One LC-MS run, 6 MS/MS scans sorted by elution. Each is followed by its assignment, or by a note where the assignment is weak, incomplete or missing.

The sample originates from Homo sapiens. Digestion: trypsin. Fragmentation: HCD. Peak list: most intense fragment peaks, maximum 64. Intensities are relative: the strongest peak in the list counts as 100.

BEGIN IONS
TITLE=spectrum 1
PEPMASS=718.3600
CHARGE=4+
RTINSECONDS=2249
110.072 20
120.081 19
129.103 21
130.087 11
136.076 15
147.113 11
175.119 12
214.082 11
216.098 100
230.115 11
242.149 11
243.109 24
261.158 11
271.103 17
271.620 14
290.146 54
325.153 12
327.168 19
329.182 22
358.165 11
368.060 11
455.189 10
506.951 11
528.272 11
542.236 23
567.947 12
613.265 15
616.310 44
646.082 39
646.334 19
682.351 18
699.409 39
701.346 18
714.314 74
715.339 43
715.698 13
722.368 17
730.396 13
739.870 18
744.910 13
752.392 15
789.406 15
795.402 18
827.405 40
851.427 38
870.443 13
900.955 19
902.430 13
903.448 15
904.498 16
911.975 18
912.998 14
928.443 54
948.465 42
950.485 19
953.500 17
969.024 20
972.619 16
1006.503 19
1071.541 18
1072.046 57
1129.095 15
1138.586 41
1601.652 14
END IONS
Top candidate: GSSGPTQINQVVSHPNQPLTITAHDDR via the M+1 peak (80%) or other (20%)
Explained peaks: 110.072 imm H, 175.119 y1+, 214.082 b3-H2O+, 271.103 b4-H2O+, 271.620 y4++, 290.146 y2+, 327.168 internal PTQ, 542.236 y4+, 567.947 y15+++, 613.265 y5+, 682.351 internal PTQINQ, 714.314 y6+, 752.392 y20+++, 827.405 y7+, 851.427 y15++, 900.955 y16++, 928.443 y8+, 950.485 y17++, 1071.541 y19++, 1072.046 y19++ iso1, 1129.095 b22++, 1138.586 y10+

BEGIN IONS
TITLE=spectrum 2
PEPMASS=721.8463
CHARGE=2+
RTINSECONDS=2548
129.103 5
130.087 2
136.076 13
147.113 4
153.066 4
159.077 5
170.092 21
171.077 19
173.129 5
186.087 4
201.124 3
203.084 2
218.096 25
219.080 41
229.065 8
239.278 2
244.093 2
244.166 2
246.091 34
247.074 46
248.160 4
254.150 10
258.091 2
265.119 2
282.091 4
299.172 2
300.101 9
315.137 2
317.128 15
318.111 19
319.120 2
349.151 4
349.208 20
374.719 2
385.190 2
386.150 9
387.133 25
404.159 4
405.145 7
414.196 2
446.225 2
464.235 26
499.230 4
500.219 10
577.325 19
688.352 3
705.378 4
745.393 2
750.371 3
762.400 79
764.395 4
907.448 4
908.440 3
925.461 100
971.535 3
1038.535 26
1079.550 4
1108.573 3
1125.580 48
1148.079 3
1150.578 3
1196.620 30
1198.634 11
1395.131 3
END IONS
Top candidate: N[+0.9840]MASLYGQLDTTK (70%) or NMASLYGQLDTTK via the M+1 peak (25%)
Deamidation and a 13C precursor both add about 1 Da.
Explained peaks under the best match: 129.103 y1-H2O+, 130.087 y1-NH3+, 136.076 imm Y, 147.113 y1+, 159.077 internal AS, 173.129 internal SL-CO, 186.087 internal GQ, 201.124 internal SL, 203.084 internal MA, 219.080 a2+, 229.065 b2-H2O+, 247.074 b2+, 248.160 y2+, 299.172 internal GQL, 300.101 b3-H2O+, 318.111 b3+, 349.151 internal YGQ, 349.208 y3+, 387.133 b4-H2O+, 405.145 b4+, 414.196 internal GQLD, 446.225 y4-H2O+, 464.235 y4+, 500.219 b5-H2O+, 577.325 y5+, 688.352 y6-NH3+, 705.378 y6+, 762.400 y7+, 907.448 y8-H2O+, 908.440 y8-NH3+, 925.461 y8+, 1125.580 y10+, 1196.620 y11+

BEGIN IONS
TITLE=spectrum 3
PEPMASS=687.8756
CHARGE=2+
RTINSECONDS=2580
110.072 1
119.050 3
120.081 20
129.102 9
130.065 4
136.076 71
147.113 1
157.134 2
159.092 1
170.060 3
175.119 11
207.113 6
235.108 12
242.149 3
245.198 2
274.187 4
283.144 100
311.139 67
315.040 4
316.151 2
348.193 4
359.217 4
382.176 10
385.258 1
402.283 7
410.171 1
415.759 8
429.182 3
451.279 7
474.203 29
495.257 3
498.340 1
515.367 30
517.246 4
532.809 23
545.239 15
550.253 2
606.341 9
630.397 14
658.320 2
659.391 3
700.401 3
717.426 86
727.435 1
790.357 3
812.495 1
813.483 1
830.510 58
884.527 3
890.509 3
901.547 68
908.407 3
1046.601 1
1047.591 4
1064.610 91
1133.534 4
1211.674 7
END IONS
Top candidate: YFYAISDIKVR (99%)
Explained peaks: 120.081 imm F, 136.076 imm Y, 175.119 y1+, 207.113 internal YA-CO, 235.108 internal YA, 274.187 y2+, 283.144 a2+, 311.139 b2+, 316.151 internal ISD, 348.193 internal YAI, 359.217 y6++, 382.176 internal FYA, 385.258 y3-NH3+, 402.283 y3+, 415.759 y7++, 451.279 y8++, 474.203 b3+, 495.257 internal FYAI, 498.340 y4-NH3+, 515.367 y4+, 517.246 a4+, 532.809 y9++, 545.239 b4+, 606.341 y10++, 630.397 y5+, 658.320 b5+, 700.401 y6-NH3+, 717.426 y6+, 812.495 y7-H2O+, 813.483 y7-NH3+, 830.510 y7+, 884.527 y8-NH3+, 901.547 y8+, 1046.601 y9-H2O+, 1047.591 y9-NH3+, 1064.610 y9+, 1211.674 y10+

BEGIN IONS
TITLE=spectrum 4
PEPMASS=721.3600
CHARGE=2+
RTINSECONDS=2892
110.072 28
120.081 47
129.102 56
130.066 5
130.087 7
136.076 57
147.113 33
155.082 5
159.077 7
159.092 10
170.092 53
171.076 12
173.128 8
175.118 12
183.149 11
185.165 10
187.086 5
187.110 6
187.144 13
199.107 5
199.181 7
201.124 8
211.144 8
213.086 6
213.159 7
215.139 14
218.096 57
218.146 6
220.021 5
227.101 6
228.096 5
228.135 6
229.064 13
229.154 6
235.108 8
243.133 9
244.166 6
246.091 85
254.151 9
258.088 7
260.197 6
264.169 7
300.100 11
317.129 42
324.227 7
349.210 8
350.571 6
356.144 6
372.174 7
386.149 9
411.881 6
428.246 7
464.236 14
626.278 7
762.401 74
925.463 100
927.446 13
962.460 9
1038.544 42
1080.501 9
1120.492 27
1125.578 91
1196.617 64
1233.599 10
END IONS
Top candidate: NMASLYGQLDTTK (90%)
Explained peaks: 129.102 y1-H2O+, 130.087 y1-NH3+, 136.076 imm Y, 147.113 y1+, 159.077 internal AS, 173.128 internal SL-CO, 201.124 internal SL, 218.096 a2+, 229.064 b2-NH3+, 246.091 b2+, 300.100 b3-NH3+, 317.129 b3+, 349.210 y3+, 386.149 b4-H2O+, 464.236 y4+, 762.401 y7+, 925.463 y8+, 1038.544 y9+, 1125.578 y10+, 1196.617 y11+

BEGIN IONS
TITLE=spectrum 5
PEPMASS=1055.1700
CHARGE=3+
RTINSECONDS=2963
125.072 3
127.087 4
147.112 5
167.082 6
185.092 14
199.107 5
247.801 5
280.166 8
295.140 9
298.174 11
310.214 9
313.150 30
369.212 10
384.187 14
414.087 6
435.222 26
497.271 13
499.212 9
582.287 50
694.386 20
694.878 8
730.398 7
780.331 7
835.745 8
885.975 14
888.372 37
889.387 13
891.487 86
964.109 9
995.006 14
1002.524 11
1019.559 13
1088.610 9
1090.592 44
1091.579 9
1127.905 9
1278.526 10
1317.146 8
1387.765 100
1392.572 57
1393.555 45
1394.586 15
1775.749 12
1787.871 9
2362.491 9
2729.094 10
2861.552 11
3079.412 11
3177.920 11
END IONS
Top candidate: TPSTMENDSSNLDPSQAPSLAQPLVFSNSK via the M+1 peak (90%)
Explained peaks: 147.112 y1+, 167.082 internal PS-H2O, 185.092 internal PS, 199.107 b2+, 295.140 internal PSQ-H2O, 310.214 internal PLV, 313.150 internal PSQ, 369.212 internal APSL, 384.187 internal PSQA, 435.222 y4+, 497.271 internal PSLAQ, 582.287 y5+, 694.386 y13++, 885.975 y17++, 891.487 y8+, 1002.524 y9-NH3+, 1019.559 y9+, 1090.592 y10+, 1091.579 y21-H2O++, 1387.765 y13+, 1392.572 b13+, 1775.749 b17+

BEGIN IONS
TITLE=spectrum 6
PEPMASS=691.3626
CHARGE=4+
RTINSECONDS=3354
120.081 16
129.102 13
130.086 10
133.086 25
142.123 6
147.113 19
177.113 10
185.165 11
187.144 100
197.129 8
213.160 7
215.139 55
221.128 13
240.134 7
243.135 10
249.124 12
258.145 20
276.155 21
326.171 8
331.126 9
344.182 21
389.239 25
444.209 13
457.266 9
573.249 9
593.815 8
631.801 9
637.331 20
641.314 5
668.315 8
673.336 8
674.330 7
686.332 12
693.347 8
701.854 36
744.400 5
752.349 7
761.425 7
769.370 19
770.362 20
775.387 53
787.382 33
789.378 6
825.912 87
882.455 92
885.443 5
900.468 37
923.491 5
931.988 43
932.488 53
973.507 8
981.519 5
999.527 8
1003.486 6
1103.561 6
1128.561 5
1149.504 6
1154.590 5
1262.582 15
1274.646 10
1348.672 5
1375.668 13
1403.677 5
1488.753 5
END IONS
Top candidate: TIELTDNIVITFESGRPDQMILEK (99%)
Explained peaks: 120.081 imm F, 129.102 y1-H2O+, 130.086 y1-NH3+, 147.113 y1+, 185.165 internal IV-CO, 187.144 a2+, 197.129 b2-H2O+, 213.160 internal IV, 215.139 b2+, 221.128 internal TF-CO, 243.135 internal IE, 249.124 internal TF, 258.145 y2-H2O+, 276.155 y2+, 326.171 b3-H2O+, 331.126 internal TDN, 344.182 b3+, 389.239 y3+, 444.209 internal LTDN, 457.266 b4+, 593.815 y10++, 637.331 y11++, 673.336 b6+, 693.347 y12-NH3++, 701.854 y12++, 744.400 y6-NH3+, 761.425 y6+, 769.370 b7-H2O+, 770.362 b7-NH3+, 775.387 y13++, 787.382 b7+, 825.912 y14++, 882.455 y15++, 900.468 b8+, 931.988 y16++, 932.488 y16++ iso1, 973.507 y8+, 981.519 b9-H2O+, 999.527 b9+, 1274.646 y22++